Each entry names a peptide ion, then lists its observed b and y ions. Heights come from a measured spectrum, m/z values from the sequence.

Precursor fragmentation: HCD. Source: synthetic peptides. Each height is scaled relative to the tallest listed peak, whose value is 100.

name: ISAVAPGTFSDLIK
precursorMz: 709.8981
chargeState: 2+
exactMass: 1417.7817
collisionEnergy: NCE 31
mz	abundance	label
147.113	4	y1
201.123	9	b2
260.197	1	y2
272.160	17	b3
371.229	10	b4
373.281	1	y3
442.266	7	b5
488.308	1	y4
489.269	18	y9(2+)
524.787	8	y10(2+)
575.340	4	y5
722.408	4	y6
823.456	2	y7
880.477	7	y8
977.530	100	y9
1048.567	36	y10
1147.636	7	y11
1218.673	5	y12
1305.705	3	y13
//

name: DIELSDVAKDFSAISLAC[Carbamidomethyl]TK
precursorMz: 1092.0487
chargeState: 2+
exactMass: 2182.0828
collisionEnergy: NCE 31
mz	abundance	label
147.113	11	y1
229.118	48	b2
248.160	26	y2
358.161	100	b3
408.191	61	y3
471.245	32	b4
479.228	57	y4
558.277	14	b5
592.312	17	y5
670.848	10	y12(2+)
673.304	24	b6
679.344	70	y6
752.880	8	b14(2+)
755.900	11	y14(2+)
772.372	17	b7
792.428	28	y7
796.396	10	b15(2+)
813.414	8	y15(2+)
843.409	20	b8
856.930	26	y16(2+)
863.466	15	y8
913.472	36	y17(2+)
950.498	22	y9
977.993	31	y18(2+)
1034.535	24	y19(2+)
1086.531	24	b10
1097.566	34	y10
1212.593	44	y11
1233.600	9	b11
1320.632	8	b12
1340.688	40	y12
1391.669	10	b13
1411.725	66	y13
1504.753	11	b14
1510.793	15	y14
1625.820	12	y15
1704.869	8	b16
1712.852	24	y16
//

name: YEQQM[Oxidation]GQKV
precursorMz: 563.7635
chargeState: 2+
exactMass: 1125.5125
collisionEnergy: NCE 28
mz	abundance	label
118.086	5	y1
246.181	46	y2
293.113	81	b2
374.240	3	y3
417.711	25	y7(2+)
421.172	20	b3
431.261	28	y4
482.232	10	y8(2+)
505.224	5	b8(2+)
549.230	11	b4
578.297	32	y5
696.266	11	b5
706.355	36	y6
834.414	100	y7
881.346	20	b7
963.456	36	y8
1009.441	1	b8
//